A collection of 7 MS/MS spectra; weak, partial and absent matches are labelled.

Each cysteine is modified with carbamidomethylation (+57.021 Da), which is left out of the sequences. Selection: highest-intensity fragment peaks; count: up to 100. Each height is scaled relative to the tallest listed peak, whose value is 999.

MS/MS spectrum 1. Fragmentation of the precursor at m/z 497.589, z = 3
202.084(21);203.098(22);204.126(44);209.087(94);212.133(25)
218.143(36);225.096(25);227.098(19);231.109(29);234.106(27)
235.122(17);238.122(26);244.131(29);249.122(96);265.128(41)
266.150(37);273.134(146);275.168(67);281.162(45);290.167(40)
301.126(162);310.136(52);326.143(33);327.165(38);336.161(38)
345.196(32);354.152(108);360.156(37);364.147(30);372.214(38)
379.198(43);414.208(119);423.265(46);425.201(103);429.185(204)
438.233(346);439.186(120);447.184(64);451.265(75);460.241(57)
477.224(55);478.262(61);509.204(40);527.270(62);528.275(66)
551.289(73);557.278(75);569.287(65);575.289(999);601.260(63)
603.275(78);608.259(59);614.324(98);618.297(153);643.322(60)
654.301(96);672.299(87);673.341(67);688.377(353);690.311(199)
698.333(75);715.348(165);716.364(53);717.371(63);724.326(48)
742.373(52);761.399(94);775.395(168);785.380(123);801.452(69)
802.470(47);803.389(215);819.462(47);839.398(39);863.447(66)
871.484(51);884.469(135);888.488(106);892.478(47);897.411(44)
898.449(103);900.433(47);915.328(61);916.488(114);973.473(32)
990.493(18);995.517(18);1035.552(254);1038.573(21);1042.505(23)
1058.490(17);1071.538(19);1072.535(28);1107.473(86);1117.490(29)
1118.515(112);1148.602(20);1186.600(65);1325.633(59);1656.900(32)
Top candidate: DKT[Dehydrated]EFSIIHYAGK
ID confidence: uncertain, 55%
Could also be: DKTE[Dehydrated]FSIIHYAGK (outside chance, 25%); D[Dehydrated]KTEFSIIHYAGK (outside chance, 5%)
These differ only in where the modification sits.
Protein match: Myosin-11 (Myh11, O08638)
Fragment assignments (first sequence): b2 (244.131), internal HY-CO (273.134), y3 (275.168), internal HY (301.126), b3-NH3 (310.136), b3 (327.165), internal T[Dehydrated]EF (360.156), internal EFS (364.147), internal HYAG (429.185), y4 (438.233), b4-NH3 (439.186), internal T[Dehydrated]EFS (447.184), internal SIIH (451.265), b9++ (527.270), y5 (575.289), b5 (603.275), b6-H2O (672.299), y6 (688.377), b6 (690.311), a7 (775.395), b7-H2O (785.380), y7 (801.452), b7 (803.389), y8 (888.488), b8-H2O (898.449), b8 (916.488), y9 (1035.552)

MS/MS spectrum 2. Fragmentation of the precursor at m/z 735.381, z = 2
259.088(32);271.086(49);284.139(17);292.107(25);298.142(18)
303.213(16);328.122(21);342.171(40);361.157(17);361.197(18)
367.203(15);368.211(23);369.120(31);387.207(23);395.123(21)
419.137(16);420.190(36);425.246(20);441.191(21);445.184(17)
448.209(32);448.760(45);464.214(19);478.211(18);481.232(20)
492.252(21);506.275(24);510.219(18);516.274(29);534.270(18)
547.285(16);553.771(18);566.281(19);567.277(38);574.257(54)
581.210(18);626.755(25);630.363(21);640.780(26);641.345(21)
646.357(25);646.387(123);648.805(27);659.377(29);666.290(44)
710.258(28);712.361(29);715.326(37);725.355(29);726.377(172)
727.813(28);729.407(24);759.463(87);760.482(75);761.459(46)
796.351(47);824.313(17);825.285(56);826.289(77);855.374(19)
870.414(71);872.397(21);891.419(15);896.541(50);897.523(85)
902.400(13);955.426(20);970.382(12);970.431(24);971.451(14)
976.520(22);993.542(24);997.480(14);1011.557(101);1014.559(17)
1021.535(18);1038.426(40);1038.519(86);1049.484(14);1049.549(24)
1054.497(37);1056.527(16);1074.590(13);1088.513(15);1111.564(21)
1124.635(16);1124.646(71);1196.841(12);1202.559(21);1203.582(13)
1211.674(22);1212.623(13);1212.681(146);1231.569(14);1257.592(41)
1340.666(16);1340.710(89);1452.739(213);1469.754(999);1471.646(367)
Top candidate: EESLDHLETLKR
ID confidence: secure, 99%
Could also be: none found
Modifications: none; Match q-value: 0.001; Protein match: Myosin-1 (Myh1, Q5SX40)
Fragment assignments: b2 (259.088), y2 (303.213), b4-H2O (441.191), y7++ (448.760), y8++ (506.275), y5 (646.387), precursor-H2O++ (726.377), y6 (759.463), y7 (896.541), y8-H2O (993.542), y8 (1011.557), y9 (1124.646), y10 (1211.674), y11 (1340.710), precursor (1469.754)

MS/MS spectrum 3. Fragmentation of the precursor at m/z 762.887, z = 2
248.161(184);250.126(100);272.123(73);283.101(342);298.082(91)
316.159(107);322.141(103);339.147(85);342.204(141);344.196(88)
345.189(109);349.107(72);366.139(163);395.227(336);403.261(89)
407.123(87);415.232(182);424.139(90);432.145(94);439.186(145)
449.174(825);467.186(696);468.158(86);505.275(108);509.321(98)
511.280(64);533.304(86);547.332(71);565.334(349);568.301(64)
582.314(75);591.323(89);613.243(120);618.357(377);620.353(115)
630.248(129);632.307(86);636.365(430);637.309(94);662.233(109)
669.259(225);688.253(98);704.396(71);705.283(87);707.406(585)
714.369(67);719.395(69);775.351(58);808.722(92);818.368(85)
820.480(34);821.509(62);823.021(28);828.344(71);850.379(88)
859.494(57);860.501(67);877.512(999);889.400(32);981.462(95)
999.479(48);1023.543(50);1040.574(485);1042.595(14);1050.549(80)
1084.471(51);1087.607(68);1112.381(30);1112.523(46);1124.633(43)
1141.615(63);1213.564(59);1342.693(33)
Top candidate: AN[Ammonia-loss]NTTYGLAAGLFTK
ID confidence: outside chance, 35%
Could also be: ANN[Ammonia-loss]TTYGLAAGLFTK (outside chance, 35%)
These differ only in where the modification sits.
Fragment assignments (first sequence): y2 (248.161), b3 (283.101), internal TYG (322.141), b4-H2O (366.139), y3 (395.227), b5-H2O (467.186), y5-H2O (547.332), y5 (565.334), y6-H2O (618.357), b6-H2O (630.248), y6 (636.365), b7-NH3 (688.253), b7 (705.283), y7 (707.406), b8 (818.368), y8 (820.480), y9-H2O (859.494), y9-NH3 (860.501), y9 (877.512), b9 (889.400), y10-NH3 (1023.543), y10 (1040.574), b12-H2O (1112.523), y11 (1141.615)

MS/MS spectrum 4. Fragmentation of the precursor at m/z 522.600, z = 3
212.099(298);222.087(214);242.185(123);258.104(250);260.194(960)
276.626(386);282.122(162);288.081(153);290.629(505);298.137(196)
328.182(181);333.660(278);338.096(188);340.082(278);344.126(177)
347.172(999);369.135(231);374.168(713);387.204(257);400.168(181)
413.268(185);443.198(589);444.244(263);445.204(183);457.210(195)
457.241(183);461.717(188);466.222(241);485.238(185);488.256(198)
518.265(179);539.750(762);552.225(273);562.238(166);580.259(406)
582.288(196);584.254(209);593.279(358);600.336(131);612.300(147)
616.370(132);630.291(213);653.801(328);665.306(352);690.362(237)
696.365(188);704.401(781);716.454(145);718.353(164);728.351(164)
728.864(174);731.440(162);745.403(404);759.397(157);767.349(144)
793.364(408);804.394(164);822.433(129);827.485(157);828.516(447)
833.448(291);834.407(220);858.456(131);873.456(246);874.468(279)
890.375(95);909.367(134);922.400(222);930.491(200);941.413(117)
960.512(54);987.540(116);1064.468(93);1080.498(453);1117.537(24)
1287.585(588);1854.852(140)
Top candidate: M[Oxidation]D[Dehydrated]VVHLQEQLDLK
ID confidence: probable, 85%
Could also be: none found
Modifications: oxidation on M1 and dehydration on D2; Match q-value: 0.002; Protein match: Axonemal dynein light intermediate polypeptide 1 (Dnali1, Q8BVN8)
Fragment assignments: y2-H2O (242.185), y2 (260.194), b5++ (290.629), b3 (344.126), b6++ (347.172), b4 (443.198), b9++ (539.750), b5-H2O (562.238), b5 (580.259), y5 (616.370), b11++ (653.801), y6 (745.403), y7 (873.456)

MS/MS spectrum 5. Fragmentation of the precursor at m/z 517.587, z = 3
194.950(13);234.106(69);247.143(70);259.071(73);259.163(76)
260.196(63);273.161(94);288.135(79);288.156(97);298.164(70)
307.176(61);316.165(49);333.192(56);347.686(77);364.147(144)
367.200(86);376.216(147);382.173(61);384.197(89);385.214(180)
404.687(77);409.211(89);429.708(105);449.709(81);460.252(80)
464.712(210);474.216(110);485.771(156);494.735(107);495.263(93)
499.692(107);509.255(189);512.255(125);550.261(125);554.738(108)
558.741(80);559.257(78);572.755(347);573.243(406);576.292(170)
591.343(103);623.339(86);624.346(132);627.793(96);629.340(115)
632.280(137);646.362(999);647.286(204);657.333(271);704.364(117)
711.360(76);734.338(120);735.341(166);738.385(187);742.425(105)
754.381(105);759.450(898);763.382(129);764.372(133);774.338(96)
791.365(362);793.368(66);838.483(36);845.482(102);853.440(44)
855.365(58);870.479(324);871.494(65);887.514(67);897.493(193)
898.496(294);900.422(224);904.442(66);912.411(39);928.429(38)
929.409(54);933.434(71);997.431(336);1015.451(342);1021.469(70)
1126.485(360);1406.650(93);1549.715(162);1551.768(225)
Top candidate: RDLFSDGHSEFLK
ID confidence: secure, 98%
Could also be: none found
Modifications: none; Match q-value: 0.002; Protein match: Protein disulfide-isomerase A3 (Pdia3, P27773)
Fragment assignments: y2 (260.196), internal SEF (364.147), b3-H2O (367.200), b3 (385.214), y7++ (409.211), b8++ (464.712), b10++ (572.755), y5 (623.339), b6 (734.338), b7-NH3 (774.338), b7 (791.365), a8 (900.422), b8 (928.429), b9-H2O (997.431), b9 (1015.451), b10-H2O (1126.485)

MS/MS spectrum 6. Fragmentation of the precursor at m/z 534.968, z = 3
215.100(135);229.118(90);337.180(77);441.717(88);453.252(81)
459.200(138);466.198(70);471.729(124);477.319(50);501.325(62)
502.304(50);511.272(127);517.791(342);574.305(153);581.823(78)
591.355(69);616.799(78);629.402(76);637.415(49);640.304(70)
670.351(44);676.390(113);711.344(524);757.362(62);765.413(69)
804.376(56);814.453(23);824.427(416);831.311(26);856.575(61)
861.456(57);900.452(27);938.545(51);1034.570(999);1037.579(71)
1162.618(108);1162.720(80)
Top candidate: IDVLQPLIAEHQAR
ID confidence: secure, 99%
Could also be: none found
Modifications: none; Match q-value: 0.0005; Protein match: Tryptophan--tRNA ligase, cytoplasmic (Wars1, P32921)
Fragment assignments: internal DV (215.100), b2 (229.118), y4 (511.272), y9++ (517.791), y10++ (581.823), y5 (640.304), y6 (711.344), y7 (824.427), y9 (1034.570), y10 (1162.618)

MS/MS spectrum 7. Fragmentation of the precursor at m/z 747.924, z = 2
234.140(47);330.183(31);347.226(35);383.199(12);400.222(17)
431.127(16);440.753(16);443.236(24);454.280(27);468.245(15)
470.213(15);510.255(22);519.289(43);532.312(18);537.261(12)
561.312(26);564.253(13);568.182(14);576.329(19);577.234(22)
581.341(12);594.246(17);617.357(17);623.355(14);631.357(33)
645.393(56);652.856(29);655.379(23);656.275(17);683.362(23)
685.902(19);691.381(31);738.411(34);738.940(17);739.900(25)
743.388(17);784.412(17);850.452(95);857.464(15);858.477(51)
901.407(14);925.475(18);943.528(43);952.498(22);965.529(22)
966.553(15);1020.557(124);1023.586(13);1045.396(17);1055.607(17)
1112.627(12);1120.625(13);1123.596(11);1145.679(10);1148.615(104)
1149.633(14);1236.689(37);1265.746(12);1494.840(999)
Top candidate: [Delta:H(2)C(2)]-LGWVRPDLGQLSK
ID confidence: uncertain, 60%
Could also be: none found
Fragment assignments: y2 (234.140), y3 (347.226), b3 (383.199), y5 (532.312), b11++ (631.357), y6 (645.393), y7-NH3 (743.388), b7 (850.452), y8 (857.464), b9 (1020.557), y10 (1112.627), a10 (1120.625), b10 (1148.615), precursor (1494.840)

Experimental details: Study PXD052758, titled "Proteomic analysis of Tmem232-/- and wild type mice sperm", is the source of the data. The sample analysed here came from Mus musculus. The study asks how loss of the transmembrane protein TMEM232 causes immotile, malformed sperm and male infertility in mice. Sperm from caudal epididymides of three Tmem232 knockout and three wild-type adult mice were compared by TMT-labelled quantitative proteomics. The peptides result from digestion with trypsin. Note that the instrument was timsTOF Pro. Multiply charged fragments may be listed at their singly charged m/z, since the data were charge-deconvoluted.